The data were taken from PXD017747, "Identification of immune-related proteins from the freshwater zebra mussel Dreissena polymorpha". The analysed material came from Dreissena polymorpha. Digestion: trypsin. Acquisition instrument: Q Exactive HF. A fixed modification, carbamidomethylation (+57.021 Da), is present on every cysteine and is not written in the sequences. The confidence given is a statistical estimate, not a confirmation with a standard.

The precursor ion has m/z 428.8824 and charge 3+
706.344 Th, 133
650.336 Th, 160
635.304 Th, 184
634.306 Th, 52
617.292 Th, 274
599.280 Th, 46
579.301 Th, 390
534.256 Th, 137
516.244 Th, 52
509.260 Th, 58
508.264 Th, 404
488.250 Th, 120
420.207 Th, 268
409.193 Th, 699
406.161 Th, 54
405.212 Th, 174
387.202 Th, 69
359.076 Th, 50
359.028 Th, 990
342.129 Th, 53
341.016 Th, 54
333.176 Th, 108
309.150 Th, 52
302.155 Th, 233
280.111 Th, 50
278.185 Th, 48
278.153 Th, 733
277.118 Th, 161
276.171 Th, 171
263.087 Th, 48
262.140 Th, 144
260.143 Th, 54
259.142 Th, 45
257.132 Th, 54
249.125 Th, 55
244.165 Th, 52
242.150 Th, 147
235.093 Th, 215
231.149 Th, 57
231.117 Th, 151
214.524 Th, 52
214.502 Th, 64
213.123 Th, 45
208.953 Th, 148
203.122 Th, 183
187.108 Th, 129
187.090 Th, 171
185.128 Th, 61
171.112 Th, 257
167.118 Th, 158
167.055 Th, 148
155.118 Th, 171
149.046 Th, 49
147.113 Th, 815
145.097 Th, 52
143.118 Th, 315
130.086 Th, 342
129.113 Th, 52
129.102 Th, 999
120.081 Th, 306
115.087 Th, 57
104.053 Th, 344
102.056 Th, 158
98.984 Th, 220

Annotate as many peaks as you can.
y1: 147.113
y2: 278.153
y3: 409.193
y4: 508.264
y5: 579.301
y6: 650.336
b2: 276.171
b3: 405.212
b4: 534.256
b5: 635.304
b6: 706.344
y1-18: 129.102
y1-17: 130.086
y2-18: 260.143
b2-17: 259.142
b3-18: 387.202
b4-18: 516.244
b5-18: 617.292
b5-18^2: 309.150
int. AV-28: 143.118
int. AV: 171.112
int. VM-28: 203.122
int. VM: 231.117
int. MM-28: 235.093
int. AAV: 242.150
int. FE-28: 249.125
int. MM: 263.087
int. FE: 277.118
int. AVM: 302.155
int. FEE: 406.161
Imm-E: 102.056
Imm-M: 104.053
Imm-F: 120.081

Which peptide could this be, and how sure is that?
KFEETAAVMMK, 99%

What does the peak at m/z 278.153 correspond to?
The peak at m/z 278.153 belongs to y2, i.e. the last 2 residues (MK), charge 1+.

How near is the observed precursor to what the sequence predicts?
The deviation from the calculated m/z of 428.8824 is 0.0 ppm.

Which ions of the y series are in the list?
y1, y2, y3, y4, y5 and y6.

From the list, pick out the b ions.
b2, b3, b4, b5 and b6.